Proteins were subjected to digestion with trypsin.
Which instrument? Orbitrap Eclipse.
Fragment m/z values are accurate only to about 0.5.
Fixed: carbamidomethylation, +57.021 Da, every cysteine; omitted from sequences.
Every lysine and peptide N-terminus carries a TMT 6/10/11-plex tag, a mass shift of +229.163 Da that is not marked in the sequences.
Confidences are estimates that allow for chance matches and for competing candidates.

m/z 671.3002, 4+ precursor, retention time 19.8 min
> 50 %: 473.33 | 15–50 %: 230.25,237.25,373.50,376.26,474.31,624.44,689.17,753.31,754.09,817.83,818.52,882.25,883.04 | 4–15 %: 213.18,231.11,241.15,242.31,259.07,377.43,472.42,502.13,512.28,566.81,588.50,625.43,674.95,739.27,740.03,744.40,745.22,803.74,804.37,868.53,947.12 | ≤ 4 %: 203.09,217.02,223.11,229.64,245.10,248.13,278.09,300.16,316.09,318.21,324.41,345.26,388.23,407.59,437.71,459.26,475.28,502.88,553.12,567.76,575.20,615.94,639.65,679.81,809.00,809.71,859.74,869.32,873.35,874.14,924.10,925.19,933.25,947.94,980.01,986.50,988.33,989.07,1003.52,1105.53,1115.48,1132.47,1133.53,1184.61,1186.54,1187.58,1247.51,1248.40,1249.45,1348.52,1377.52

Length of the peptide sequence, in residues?
Number of residues: 18.

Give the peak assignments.
237.25 is y2++, 373.50 is b4++, 376.26 is y1, 377.43 is y1 M+1, 437.71 is b5++, 473.33 is y2, 474.31 is y2 M+1, 566.81 is b7++, 588.50 is y3, 624.44 is b8++, 689.17 is b9++ or y4, 745.22 is b4, 753.31 is b10++, 817.83 is b11++, 882.25 is b12++, 947.12 is b13++, 986.50 is b6-NH3, 1105.53 is b16++, 1247.51 is b8, 1248.40 is b8 M+1

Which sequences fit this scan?
DREDEEEDEEEEETTDPK
Est. probability: 99%